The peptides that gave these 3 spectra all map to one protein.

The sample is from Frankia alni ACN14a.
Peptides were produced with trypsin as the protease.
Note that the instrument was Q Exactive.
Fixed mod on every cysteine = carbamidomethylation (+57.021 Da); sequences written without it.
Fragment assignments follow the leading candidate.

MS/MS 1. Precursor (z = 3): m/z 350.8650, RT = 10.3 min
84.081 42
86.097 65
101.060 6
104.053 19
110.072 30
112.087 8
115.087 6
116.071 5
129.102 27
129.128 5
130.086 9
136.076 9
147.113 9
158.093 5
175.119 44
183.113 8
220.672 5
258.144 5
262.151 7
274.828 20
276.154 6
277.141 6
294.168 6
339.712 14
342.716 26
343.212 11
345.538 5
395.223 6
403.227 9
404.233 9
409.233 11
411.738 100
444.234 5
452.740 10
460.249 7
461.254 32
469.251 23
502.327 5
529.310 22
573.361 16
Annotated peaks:
- 175.119: y1 +R
- 529.310: y5
- 343.212: y6++ +R
- 411.738: y7++ +H
- 274.828: y7+++
- 469.251: y8++ +D
- 158.093: y1-NH3
- 403.227: y7-NH3++
- 460.249: y8-H2O++
- 258.144: internal SGL
- 294.168: internal HR
- 86.097: imm. L/I
- 110.072: imm. H
- 112.087: imm. R-NH3
Hits:
1. LDHRPSGLR, confident

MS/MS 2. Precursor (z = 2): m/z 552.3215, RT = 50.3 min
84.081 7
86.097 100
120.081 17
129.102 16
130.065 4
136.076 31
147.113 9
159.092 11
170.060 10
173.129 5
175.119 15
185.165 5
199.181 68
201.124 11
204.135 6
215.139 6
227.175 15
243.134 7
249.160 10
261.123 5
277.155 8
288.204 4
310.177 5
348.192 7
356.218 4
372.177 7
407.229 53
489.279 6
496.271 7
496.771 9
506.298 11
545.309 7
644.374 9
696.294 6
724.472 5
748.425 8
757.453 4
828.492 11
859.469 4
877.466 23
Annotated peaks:
- 147.113: y1 +K
- 310.177: y2 +Y
- 407.229: y3 +P
- 506.298: y4 +V
- 748.425: y6 +LE
- 877.466: y7 +E
- 227.175: b2 +LI
- 356.218: b3 +E
- 129.102: y1-H2O
- 199.181: a2
- 215.139: internal IE-CO
- 243.134: internal IE
- 261.123: internal PY
- 372.177: internal ELE
- 84.081: imm. K-NH3
- 86.097: imm. L/I
- 136.076: imm. Y
Hits:
1. LIELEVPYK, confident

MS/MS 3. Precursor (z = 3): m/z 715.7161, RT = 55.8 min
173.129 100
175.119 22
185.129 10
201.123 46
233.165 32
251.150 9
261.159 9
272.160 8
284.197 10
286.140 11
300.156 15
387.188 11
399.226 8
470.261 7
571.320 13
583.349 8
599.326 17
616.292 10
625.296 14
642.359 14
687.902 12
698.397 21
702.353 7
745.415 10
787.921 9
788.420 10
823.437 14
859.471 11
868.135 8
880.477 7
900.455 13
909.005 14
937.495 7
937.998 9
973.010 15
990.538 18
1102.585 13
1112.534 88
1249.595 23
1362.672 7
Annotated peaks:
- 175.119: y1 +R
- 599.326: y5
- 698.397: y6 +V
- 900.455: y8 +SD
- 1112.534: y10 +PD
- 1249.595: y11 +H
- 625.296: y11++
- 1362.672: y12 +L
- 787.921: y14++ +VL
- 823.437: y15++ +A
- 937.495: y17++ +DL
- 973.010: y18++ +A
- 201.123: b2 +SL
- 272.160: b3 +A
- 387.188: b4 +D
- 616.292: y11-H2O++
- 173.129: a2
- 185.129: internal LA
- 251.150: internal LH
- 284.197: internal LAV
- 300.156: internal LAD
- 399.226: internal DLAV
- 788.420: y14++ isotope
- 937.998: y17++ isotope
Hits:
1. SLADLAVLLHPDSDVPQAQR, confident

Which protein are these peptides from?
ATP/GTP-binding protein (FRAAL2322, Q0RNB8).

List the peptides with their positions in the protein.
LIELEVPYK (311-319), SLADLAVLLHPDSDVPQAQR (607-626), LDHRPSGLR (724-732).

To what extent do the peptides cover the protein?
38 of its 1337 residues (3%).